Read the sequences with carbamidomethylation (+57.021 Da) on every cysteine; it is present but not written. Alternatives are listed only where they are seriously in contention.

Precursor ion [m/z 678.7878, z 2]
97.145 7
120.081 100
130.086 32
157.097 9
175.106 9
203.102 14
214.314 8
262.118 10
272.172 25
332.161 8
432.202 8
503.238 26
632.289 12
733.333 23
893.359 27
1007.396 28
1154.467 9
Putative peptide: TTFNCTEACPR
Match probability: 99%
Competing matches: none
Modifications: only the fixed ones
Formula: C54H85N17O20S2
Error: +0.9 ppm
Share of listed intensity explained: 84%
Annotation: 120.081 is immonium F, 175.106 is a2, 203.102 is b2, 262.118 is int FN, 272.172 is y2, 332.161 is b3-H2O, 432.202 is y3, 503.238 is y4, 632.289 is y5, 733.333 is y6, 893.359 is y7, 1007.396 is y8, 1154.467 is y9

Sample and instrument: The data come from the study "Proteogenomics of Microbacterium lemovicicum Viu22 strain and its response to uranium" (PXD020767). The sample under study is from Microbacterium sp. LEw-1055. Proteins separated by SDS-PAGE, bands sliced and digested with trypsin; peptides analysed by nanoLC-MS/MS on a Q Exactive HF with a 180-min gradient. Experimental condition: strain: Viu22. Digestion of the proteins employed trypsin. Which instrument? Q Exactive HF.